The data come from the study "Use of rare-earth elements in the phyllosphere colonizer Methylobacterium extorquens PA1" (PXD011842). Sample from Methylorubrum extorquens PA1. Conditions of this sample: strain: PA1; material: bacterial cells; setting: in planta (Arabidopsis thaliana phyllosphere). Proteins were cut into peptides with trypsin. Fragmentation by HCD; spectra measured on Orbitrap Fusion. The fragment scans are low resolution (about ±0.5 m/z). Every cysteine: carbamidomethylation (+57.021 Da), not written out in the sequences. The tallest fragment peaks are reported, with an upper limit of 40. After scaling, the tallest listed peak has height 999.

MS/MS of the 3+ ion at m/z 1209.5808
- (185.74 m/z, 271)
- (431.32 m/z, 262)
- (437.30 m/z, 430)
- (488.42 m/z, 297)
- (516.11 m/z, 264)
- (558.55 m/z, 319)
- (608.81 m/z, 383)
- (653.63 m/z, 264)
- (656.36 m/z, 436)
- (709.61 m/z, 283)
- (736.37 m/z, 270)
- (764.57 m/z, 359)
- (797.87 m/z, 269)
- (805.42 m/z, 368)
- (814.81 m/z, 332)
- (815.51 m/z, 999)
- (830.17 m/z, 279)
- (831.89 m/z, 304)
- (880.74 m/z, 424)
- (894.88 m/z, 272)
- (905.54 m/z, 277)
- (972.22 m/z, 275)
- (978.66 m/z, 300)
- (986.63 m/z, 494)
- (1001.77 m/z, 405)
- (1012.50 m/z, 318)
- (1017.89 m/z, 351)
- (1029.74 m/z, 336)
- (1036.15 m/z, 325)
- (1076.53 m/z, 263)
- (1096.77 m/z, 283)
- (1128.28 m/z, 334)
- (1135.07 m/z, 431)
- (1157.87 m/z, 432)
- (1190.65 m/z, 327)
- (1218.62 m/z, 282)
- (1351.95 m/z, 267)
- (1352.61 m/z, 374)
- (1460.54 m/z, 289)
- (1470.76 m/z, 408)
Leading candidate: no confident match
Neutral mass: 3625.721 Da